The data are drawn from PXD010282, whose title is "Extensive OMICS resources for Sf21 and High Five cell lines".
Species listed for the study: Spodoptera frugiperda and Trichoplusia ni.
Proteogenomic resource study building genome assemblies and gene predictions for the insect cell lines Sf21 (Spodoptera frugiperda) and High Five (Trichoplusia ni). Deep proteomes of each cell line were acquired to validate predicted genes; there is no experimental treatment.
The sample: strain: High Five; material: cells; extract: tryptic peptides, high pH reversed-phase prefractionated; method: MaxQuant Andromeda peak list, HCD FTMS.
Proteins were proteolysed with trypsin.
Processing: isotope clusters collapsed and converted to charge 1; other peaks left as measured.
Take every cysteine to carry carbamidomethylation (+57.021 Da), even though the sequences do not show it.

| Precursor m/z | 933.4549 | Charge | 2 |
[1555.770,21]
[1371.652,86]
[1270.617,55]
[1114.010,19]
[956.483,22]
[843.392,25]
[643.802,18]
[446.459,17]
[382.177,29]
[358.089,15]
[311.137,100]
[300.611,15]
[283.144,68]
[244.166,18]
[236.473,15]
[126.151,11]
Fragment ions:
mz,ion
244.166,y(2)
283.144,a(2)
311.137,b(2)
382.177,b(3)
843.392,y(7)
956.483,y(8)
1270.617,y(11)
1371.652,y(12)
1555.770,y(14)
Interpretation: FYALTNAEINNQENPK
Certainty: fairly high
Alternative assignments: none
Mods: none
Formula: C82H124N22O28
Explained intensity: 79%
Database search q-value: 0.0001
Residues whose order the peaks leave open: F1-Y2, N6-E8, N10-N14, P15-K16